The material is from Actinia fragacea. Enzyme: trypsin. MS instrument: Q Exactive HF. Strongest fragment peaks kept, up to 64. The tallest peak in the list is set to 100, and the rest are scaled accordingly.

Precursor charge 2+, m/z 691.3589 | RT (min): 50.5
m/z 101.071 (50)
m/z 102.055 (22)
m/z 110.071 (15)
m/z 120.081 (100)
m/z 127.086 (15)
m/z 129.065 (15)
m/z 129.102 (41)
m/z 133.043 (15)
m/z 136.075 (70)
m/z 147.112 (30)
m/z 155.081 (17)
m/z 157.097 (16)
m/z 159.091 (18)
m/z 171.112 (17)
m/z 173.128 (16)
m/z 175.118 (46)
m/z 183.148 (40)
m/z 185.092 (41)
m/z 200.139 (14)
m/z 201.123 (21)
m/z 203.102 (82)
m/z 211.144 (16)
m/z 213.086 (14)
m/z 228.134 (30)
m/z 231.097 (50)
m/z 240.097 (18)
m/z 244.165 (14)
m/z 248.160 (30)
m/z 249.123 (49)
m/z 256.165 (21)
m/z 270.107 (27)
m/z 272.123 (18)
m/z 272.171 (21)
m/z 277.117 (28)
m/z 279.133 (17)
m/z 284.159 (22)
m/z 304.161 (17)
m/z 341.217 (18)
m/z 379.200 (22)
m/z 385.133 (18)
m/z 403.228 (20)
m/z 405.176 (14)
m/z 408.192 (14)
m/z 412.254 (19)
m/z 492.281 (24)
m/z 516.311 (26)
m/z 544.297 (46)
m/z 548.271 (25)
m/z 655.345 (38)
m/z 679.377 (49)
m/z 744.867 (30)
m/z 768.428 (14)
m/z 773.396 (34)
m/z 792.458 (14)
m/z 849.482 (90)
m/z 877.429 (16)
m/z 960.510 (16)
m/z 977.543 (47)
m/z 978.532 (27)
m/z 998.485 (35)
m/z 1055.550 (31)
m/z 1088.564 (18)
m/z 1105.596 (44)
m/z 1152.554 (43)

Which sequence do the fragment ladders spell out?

The precursor ion (m/z 691.3589, charge 2+) has a neutral mass of 1380.703 Da.

y ions in order from the C-terminus, measured from water plus a proton (19.018):
y1 175.118: +156.100 = R
y2 304.161: +129.043 = E
y3 403.228: +99.067 = V
y4 516.311: +113.083 = L/I
y5 679.377: +163.066 = Y
y6 792.458: +113.081 = L/I
y7 849.482: +57.024 = G
y8 977.543: +128.061 = Q
y9 1105.596: +128.053 = Q
Subtract the last y ion from the whole peptide (MH+): 276.11 = a gap that could be E + F

b series, N-terminal end first, starting from the mass of a proton (1.007):
b2 277.117: +276.110 = a gap that could be E + F
b3 405.176: +128.059 = Q

That gives (276.110 Da)QQGLYLVER; these steps do not settle the rest. I and L are not distinguished.

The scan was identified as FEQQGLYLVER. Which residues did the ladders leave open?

FE weighs 276.111, for the gap of 276.110.
Peptide mass: 1380.704 Da (calculated).

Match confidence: secure
Ion assignments:
mz,ion
101.071,Imm-Q
102.055,Imm-E
120.081,Imm-F
136.075,Imm-Y
175.118,y1
249.123,a2
277.117,b2
304.161,y2
403.228,y3
405.176,b3
516.311,y4
544.297,y9-H2O++
679.377,y5
792.458,y6
849.482,y7
960.510,y8-NH3
977.543,y8
1088.564,y9-NH3
1105.596,y9
Probable second peptide in the scan: TEGPDDIYLMTK (2+), giving y1 147.112, b2 231.097, y2 248.160, y3 379.200, y4 492.281, y5 655.345, y6 768.428, y8 998.485, y10 1152.554